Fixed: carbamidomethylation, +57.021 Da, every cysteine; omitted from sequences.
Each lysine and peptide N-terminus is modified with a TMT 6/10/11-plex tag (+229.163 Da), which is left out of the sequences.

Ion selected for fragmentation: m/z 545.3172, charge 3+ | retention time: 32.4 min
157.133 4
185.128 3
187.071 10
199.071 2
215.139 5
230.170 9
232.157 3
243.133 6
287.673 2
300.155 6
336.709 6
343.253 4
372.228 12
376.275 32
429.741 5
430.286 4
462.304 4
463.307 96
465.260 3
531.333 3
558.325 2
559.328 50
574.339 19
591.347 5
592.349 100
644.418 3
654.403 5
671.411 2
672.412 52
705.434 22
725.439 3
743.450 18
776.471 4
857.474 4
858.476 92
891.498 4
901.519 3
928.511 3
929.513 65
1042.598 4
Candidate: LSELADALESK
Estimated probability: 0.99
Alternatives: none
Formula: C66[13C]8H126N14[15N]2O24
Theoretical neutral mass: 1632.9340 Da
Matched intensity: 93%
Backbone bonds with an ion: 10 of 10
Measured neutral mass: 1632.930 Da
Order not shown by the fragments: none
Peak annotations: y3 592.349, y2 463.307, b6 858.476, b7 929.513, b4 672.412, b3 559.328, y1 376.275, y4 705.434, y3-H2O 574.339, b5 743.450, internal AD 187.071, whole tag 230.170, internal EL 243.133, internal LAD 300.155, internal EL-CO 215.139, b4-H2O 654.403, b1 343.253, internal LA-CO 157.133, b8 1042.598, y5 776.471, y6 891.498, b2 430.286, y2^2 232.157, a7 901.519, internal LA 185.128, a4 644.418, b5-H2O 725.439, a3 531.333, y3-H2O^2 287.673

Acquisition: The material is from Thermochaetoides thermophila. Conditions of this sample: strain: CGMCC 3.17990; material: mycelium; medium: CCM medium; time: 3 days growth; temperature: 30, 50 and 55 °C mixed in one TMT set; fraction: 17. Protease: trypsin. Instrument: Q Exactive Plus, HCD.